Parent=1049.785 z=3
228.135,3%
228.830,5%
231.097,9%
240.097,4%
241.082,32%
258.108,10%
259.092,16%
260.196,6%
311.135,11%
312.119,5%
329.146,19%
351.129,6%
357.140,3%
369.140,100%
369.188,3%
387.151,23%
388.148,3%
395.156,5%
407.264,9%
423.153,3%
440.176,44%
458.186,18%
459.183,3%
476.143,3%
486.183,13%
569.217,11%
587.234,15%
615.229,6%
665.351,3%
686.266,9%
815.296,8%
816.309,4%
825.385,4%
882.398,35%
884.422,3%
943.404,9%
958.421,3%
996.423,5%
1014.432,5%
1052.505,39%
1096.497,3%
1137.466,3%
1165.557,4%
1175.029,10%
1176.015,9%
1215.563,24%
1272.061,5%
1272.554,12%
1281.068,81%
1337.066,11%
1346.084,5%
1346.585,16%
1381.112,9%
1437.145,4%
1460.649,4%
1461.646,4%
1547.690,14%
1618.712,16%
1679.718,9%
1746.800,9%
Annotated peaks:
m/z 260.196: y2+
m/z 407.264: y3+
m/z 665.351: y5+
m/z 825.385: y6+
m/z 882.398: y7+
m/z 1052.505: y9+
m/z 1215.563: y10+
m/z 1460.649: y12+
m/z 1547.690: y13+
m/z 1618.712: y14+
m/z 1746.800: y15+
m/z 1175.029: y21++
m/z 1281.068: y23++
m/z 1381.112: y25++
m/z 259.092: b2+
m/z 387.151: b3+
m/z 458.186: b4+
m/z 587.234: b5+
m/z 1272.061: y23-H2O++
m/z 1272.554: y23-NH3++
m/z 1337.066: y24-NH3++
m/z 241.082: b2-H2O+
m/z 369.140: b3-H2O+
m/z 440.176: b4-H2O+
m/z 569.217: b5-H2O+
m/z 231.097: a2+
m/z 228.135: internal GIG
m/z 240.097: internal EQ-H2O
m/z 258.108: internal EQ
m/z 311.135: internal EQA-H2O
m/z 329.146: internal EQA
m/z 476.143: internal GC[+57.0215]EE
m/z 486.183: internal PDGTD
m/z 1461.646: y12+ isotope
Call: EEQAEPDGTDEAEKASNMYGIGC[+57.0215]EEFLK
Certainty: firm
Intensity explained: 82%; Backbone bonds with an ion: 16 of 27; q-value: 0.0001; From protein: Myosin-4 (unc-54, P02566); Observed mass: 3146.333 Da; Order not shown by the fragments: P6-D7, G8-E13, N17-M18, G20-I21, L27-K28

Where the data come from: The sample analysed here came from Caenorhabditis elegans. Sample conditions: material: whole animals, neuronal proteins labelled by TurboID; genotype: pkc-1(nj3) loss of function; pan-neuronal TurboID; time: young adult; extract: streptavidin-enriched proteins, total peptides. Protein digestion was performed with trypsin. Instrument and fragmentation method: Q Exactive HF, HCD.